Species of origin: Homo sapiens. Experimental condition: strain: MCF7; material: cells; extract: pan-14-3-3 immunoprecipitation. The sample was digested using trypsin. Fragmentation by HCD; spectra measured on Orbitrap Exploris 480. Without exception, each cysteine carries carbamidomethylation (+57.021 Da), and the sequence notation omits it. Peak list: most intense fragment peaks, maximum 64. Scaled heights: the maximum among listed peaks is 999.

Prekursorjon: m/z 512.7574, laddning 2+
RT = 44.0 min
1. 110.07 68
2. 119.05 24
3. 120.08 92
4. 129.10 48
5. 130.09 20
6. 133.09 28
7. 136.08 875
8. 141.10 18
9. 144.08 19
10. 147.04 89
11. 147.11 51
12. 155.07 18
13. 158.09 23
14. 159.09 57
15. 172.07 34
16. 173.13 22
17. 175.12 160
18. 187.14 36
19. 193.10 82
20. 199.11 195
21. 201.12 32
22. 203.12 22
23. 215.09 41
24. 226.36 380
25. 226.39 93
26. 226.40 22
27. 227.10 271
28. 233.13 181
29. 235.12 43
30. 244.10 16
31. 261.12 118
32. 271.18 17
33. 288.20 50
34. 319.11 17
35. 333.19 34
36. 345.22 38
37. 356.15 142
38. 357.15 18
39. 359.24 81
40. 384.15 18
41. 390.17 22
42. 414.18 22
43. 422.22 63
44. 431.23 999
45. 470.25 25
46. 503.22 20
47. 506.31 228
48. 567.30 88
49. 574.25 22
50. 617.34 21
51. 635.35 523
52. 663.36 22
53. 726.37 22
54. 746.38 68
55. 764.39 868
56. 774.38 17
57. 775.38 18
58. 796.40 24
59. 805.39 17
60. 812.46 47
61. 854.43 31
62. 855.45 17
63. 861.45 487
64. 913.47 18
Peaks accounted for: y1 (175.12), y2 (288.20), y3 (359.24), y4 (506.31), y5 (635.35), y6 (764.39), y7 (861.45), y7^2 (431.23), b2 (261.12), b3 (390.17), y1-NH3 (158.09), y2-NH3 (271.18), y5-H2O (617.34), y6-H2O (746.38), y7-H2O^2 (422.22), a2 (233.13), internal PE-CO (199.11), internal PE (227.10), internal PEEFA (574.25), immonium F (120.08), immonium Y (136.08)
Candidates, best first:
1. YPEEFALR (confident, 99%)
Chemical formula: C48H69N11O14
Theoretical neutral mass: 1023.5025 Da
Precursor error: -2.2 ppm
Bonds covered: 7 of 7
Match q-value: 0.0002
Order not shown by the fragments: none